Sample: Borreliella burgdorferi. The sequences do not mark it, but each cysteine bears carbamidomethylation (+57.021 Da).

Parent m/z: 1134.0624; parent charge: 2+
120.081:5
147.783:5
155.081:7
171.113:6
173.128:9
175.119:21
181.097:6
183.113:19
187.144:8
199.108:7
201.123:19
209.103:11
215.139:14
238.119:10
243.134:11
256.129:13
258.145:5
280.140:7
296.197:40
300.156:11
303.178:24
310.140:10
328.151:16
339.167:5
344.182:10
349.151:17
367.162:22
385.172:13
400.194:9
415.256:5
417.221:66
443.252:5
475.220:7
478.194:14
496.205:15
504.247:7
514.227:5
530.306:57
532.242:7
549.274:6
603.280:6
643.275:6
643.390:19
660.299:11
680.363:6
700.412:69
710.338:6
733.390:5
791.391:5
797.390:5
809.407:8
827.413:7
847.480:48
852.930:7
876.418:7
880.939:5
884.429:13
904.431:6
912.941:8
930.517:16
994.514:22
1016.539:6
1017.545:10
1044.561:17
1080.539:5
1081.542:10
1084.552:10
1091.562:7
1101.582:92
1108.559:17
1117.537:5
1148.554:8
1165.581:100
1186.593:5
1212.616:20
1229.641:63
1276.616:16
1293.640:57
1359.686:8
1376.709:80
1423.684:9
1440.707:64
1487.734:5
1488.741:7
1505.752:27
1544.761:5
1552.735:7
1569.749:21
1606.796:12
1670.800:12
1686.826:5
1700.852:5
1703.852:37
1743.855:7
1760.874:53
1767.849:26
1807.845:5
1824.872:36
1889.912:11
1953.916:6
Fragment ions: 175.119 is y1 +R; 303.178 is y2 +Q; 417.221 is y3 +N; 530.306 is y4 +L; 643.390 is y5 +L; 700.412 is y6 +G; 847.480 is y7 +F; 994.514 is y8 +M[Oxidation]; 1108.559 is y9 +N; 1165.581 is y10 +G; 1293.640 is y11 +Q; 1440.707 is y12 +F; 1569.749 is y13 +E; 1670.800 is y14 +T; 1767.849 is y15 +P; 884.429 is y15++; 1824.872 is y16 +G; 912.941 is y16++; 1953.916 is y17 +E; 201.123 is b2 +VT; 443.252 is b4 +LE; 827.413 is b8; 400.194 is y3-NH3; 930.517 is y8-CH4SO; 1044.561 is y9-CH4SO; 1101.582 is y10-CH4SO; 1148.554 is y10-NH3; 1229.641 is y11-CH4SO; 1276.616 is y11-NH3; 1376.709 is y12-CH4SO; 1423.684 is y12-NH3; 1505.752 is y13-CH4SO; 1552.735 is y13-NH3; 1606.796 is y14-CH4SO; 1703.852 is y15-CH4SO; 1760.874 is y16-CH4SO; 1807.845 is y16-NH3; 880.939 is y16-CH4SO++; 904.431 is y16-NH3++; 1889.912 is y17-CH4SO; 183.113 is b2-H2O; 296.197 is b3-H2O; 680.363 is b7-H2O; 809.407 is b8-H2O; 173.128 is a2; 415.256 is a4; 155.081 is int(GP); 171.113 is int(GL); 181.097 is int(PT-H2O); 187.144 is int(TL-CO); 199.108 is int(PT); 215.139 is int(TL); 238.119 is int(GPT-H2O); 243.134 is int(LE); 256.129 is int(GPT); 300.156 is int(LEG); 310.140 is int(PTE-H2O); 328.151 is int(PTE); 344.182 is int(TLE); 385.172 is int(EGPT); 475.220 is int(PTEF); 603.280 is int(PTEFQ); 660.299 is int(PTEFQG); 120.081 is imm. F
Call: VTLEGPTEFQGNM[Oxidation]FGLLNQR (confident)
Monoisotopic mass: 2266.1052 Da | Mass error: +2.2 ppm | Matched intensity: 84% | Backbone bonds with an ion: 18 of 19 | Observed mass: 2266.110 Da | Order taken from the database: V1-T2